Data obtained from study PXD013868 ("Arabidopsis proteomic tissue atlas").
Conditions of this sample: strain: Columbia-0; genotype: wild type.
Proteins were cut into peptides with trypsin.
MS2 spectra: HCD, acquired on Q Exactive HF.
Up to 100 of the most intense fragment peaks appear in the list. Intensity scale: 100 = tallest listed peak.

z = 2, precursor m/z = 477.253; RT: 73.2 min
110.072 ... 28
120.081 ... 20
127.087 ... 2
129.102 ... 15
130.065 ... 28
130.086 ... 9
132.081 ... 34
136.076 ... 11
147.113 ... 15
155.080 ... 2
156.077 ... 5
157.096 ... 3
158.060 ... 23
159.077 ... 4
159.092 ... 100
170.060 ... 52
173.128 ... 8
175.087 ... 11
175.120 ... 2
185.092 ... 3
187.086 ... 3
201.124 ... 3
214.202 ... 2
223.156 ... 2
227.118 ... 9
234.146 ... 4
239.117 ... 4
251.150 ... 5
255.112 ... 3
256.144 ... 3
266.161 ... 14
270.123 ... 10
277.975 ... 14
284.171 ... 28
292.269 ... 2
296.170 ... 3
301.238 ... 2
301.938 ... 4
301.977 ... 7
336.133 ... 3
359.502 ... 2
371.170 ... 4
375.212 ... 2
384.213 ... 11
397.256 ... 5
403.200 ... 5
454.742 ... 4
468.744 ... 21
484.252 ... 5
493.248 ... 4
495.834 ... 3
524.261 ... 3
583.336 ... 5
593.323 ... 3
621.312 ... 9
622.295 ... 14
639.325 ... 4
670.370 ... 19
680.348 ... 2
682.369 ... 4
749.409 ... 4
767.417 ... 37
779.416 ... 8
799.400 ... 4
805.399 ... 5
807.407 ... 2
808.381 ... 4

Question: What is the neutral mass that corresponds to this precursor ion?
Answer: 952.491 Da, calculated as (m/z − 1.00728) × 2.

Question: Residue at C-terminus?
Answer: Lysine, i.e. K.

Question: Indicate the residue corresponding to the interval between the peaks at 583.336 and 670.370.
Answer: Gap of 87.034 observed, consistent with residue mass 87.032 for serine (S).

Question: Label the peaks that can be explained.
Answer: {"147.113": "y1 +K", "284.171": "y2 +H", "397.256": "y3 +L", "583.336": "y4 +W", "670.370": "y5 +S", "767.417": "y6 +P", "384.213": "y6++", "371.170": "b3 +WPS", "129.102": "y1-H2O", "130.086": "y1-NH3", "266.161": "y2-H2O", "749.409": "y6-H2O", "375.212": "y6-H2O++", "256.144": "a2", "468.744": "precursor-NH3++", "157.096": "int. PS-CO", "185.092": "int. PS", "223.156": "int. LH-CO", "251.150": "int. LH", "484.252": "int. PSWL", "524.261": "int. SWLH", "621.312": "int. PSWLH", "110.072": "Imm-H", "159.092": "Imm-W"}

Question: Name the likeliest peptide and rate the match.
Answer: WPSWLHK (prob. 0.99)

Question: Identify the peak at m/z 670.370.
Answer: The peak at m/z 670.370 comes from y5, that is, the last 5 residues (SWLHK), charge 1+.

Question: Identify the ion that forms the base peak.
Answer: That's Imm-W at m/z 159.092, in other words the immonium ion of tryptophan.